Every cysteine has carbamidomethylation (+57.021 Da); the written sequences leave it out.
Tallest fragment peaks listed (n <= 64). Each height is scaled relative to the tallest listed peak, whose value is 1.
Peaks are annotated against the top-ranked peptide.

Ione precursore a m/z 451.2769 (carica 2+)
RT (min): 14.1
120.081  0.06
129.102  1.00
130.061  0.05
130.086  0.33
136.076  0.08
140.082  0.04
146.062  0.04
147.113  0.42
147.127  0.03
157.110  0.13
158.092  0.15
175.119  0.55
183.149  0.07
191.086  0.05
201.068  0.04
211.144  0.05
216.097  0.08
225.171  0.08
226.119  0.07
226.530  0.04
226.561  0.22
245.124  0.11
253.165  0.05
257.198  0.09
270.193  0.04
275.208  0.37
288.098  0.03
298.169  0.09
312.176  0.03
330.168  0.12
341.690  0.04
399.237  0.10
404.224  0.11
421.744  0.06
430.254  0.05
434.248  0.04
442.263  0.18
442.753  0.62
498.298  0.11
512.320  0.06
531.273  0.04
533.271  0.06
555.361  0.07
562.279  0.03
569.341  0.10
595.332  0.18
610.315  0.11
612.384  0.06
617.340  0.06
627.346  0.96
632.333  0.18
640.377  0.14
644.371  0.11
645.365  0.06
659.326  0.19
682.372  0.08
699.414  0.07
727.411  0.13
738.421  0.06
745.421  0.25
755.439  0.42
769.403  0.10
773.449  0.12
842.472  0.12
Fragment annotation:
y1: 147.113
y2: 275.208
b2: 270.193
b3: 399.237
b4: 512.320
b5: 627.346
b6: 755.439
y1-H2O: 129.102
y1-NH3: 130.086
y2-H2O: 257.198
b2-NH3: 253.165
b5-NH3: 610.315
b6-NH3: 738.421
Top candidate: RLELDKK
Estimated confidence: 0.50
Alternative assignments: RLEIDKK, 0.50
Precursor neutral mass: 900.539 Da

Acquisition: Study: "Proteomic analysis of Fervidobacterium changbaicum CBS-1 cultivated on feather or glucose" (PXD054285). Sample species: Fervidobacterium changbaicum. Experimental condition: strain: CBS-1; genome: CP026721. Enzyme: trypsin. Tandem mass spectra were obtained on Orbitrap Exploris 480.